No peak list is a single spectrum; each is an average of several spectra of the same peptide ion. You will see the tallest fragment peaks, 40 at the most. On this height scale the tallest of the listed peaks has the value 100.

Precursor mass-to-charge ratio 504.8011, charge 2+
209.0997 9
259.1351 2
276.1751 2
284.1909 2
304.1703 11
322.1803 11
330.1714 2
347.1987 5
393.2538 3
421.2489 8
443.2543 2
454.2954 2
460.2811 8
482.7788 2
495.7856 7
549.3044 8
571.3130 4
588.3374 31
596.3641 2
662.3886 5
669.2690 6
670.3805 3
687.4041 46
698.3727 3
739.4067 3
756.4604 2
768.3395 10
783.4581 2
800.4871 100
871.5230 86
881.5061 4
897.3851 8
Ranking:
1. HALVQIATR, 0.99
Mods: none; Share of listed intensity explained: 89%; Bonds covered: 6 of 8; Order taken from the database: A7-R9
Labelled peaks:
209.10,b2
259.14,y2-17
284.19,int. ALV
304.17,b3-18
322.18,b3
330.17,y3-17
347.20,y3
393.25,a4
421.25,b4
443.25,y4-17
454.30,int. LVQI
460.28,y4
495.79,p-18^2+
549.30,b5
571.31,y5-17
588.34,y5
662.39,b6
670.38,y6-17
687.40,y6
783.46,y7-17
800.49,y7
871.52,y8

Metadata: The specimen is from Zea mays. Ion dissociation was performed by CID.